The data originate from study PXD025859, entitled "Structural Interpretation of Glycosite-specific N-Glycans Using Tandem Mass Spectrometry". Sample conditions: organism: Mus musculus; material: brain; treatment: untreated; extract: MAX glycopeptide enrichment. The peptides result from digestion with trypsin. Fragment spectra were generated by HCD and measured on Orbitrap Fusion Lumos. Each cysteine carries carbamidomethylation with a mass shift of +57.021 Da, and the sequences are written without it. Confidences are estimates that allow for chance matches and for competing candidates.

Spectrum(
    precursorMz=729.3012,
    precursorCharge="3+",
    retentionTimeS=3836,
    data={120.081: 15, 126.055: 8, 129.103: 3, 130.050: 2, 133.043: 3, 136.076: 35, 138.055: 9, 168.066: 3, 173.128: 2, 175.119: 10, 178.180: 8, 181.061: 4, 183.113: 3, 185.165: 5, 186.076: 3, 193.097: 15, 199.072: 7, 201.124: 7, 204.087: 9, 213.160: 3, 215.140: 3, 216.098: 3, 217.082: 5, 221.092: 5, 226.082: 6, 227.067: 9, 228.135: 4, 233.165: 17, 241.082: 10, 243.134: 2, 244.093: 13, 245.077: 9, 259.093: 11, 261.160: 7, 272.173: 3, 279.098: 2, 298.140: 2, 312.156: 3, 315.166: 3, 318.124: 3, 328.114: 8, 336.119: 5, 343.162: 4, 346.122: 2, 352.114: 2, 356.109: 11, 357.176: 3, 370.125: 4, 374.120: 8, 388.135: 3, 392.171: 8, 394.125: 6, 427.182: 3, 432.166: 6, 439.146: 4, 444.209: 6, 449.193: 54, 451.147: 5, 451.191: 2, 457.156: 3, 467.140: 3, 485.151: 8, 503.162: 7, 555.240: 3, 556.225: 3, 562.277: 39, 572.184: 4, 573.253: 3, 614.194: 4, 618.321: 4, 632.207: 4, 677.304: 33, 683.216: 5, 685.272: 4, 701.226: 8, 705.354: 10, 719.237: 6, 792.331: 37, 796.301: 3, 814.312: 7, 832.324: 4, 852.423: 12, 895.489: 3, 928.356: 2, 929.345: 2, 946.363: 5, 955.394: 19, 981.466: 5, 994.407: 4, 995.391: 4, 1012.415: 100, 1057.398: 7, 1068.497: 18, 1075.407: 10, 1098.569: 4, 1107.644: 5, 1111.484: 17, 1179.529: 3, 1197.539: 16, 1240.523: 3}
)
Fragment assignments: immonium C(cam) at 133.043 | immonium Y at 136.076 | internal SL-CO at 173.128 | y1+ at 175.119 | internal SL-H2O at 183.113 | internal GY-CO at 193.097 | internal SL at 201.124 | internal NE-CO at 216.098 | a2+ at 217.082 | internal GY at 221.092 | internal NE-H2O at 226.082 | b2-H2O+ at 227.067 | internal LN at 228.135 | internal EE-H2O at 241.082 | internal NE at 244.093 | b2+ at 245.077 | internal EE at 259.093 | internal YD at 279.098 | internal SLN at 315.166 | y2-NH3+ at 318.124 | internal GYD at 336.119 | internal NEV at 343.162 | a3+ at 346.122 | b3-H2O+ at 356.109 | internal LNE at 357.176 | internal EEE-H2O at 370.125 | b3+ at 374.120 | internal EEE at 388.135 | y3+ at 392.171 | internal YDD at 394.125 | y4-NH3+ at 432.166 | internal ESLN at 444.209 | y4+ at 449.193 | internal GYDD at 451.147 | b4-H2O+ at 485.151 | b4+ at 503.162 | y5+ at 562.277 | b5-H2O+ at 614.194 | b5+ at 632.207 | y6+ at 677.304 | b6-H2O+ at 701.226 | b6+ at 719.237 | y7+ at 792.331 | b7-H2O+ at 814.312 | b7+ at 832.324 | b8-H2O+ at 928.356 | b8-NH3+ at 929.345 | b8+ at 946.363 | y8+ at 955.394 | y9-H2O+ at 994.407 | y9-NH3+ at 995.391 | y9+ at 1012.415 | b9-H2O+ at 1057.398 | b9+ at 1075.407 | y10+ at 1111.484 | y11+ at 1240.523
First choice: EDEEESLNEVGYDDIGGCR
How sure: confident
Competing matches: nothing close
Elemental formula: C87H132N24O40S | Precursor mass error: +2.9 ppm | Bond coverage: 16 of 18 | Precursor neutral mass: 2184.882 Da | Order taken from the database: E1-D2, G17-C18